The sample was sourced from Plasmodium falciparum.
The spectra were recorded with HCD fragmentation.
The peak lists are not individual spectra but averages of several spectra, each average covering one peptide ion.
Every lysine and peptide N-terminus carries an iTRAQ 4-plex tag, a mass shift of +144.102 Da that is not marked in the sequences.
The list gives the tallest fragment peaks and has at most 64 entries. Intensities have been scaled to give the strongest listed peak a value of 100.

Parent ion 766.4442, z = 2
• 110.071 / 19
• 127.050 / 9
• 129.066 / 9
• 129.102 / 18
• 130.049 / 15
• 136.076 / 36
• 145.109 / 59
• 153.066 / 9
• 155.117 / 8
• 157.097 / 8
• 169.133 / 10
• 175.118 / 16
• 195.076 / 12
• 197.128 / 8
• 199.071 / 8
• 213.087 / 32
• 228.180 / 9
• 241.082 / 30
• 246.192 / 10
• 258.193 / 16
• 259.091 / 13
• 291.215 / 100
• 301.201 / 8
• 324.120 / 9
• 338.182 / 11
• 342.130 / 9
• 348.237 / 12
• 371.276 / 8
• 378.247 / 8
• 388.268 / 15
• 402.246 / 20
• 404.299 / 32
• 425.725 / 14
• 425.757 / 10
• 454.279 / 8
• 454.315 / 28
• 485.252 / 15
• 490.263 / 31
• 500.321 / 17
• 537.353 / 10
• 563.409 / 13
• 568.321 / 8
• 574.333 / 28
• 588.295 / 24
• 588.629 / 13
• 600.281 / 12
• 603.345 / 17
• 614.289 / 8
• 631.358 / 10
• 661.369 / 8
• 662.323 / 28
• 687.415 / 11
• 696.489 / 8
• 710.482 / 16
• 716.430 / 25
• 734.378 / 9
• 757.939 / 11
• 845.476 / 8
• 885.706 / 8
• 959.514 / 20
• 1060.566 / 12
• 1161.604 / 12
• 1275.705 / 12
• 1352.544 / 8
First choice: IITTNELISLDR - confident, 99%
Share of listed intensity explained: 26%
Bonds covered: 9 of 11
Order taken from the database: S9-D11
Peak annotations: 145.109 tag ion, 490.263 y4, 454.315 b3-H2O, 716.430 y6, 959.514 y8, 603.345 y5, 258.193 b1, 175.118 y1, 1060.566 y9, 1161.604 y10, 687.415 b5, 757.939 precursor-NH3++, 845.476 y7, 371.276 b2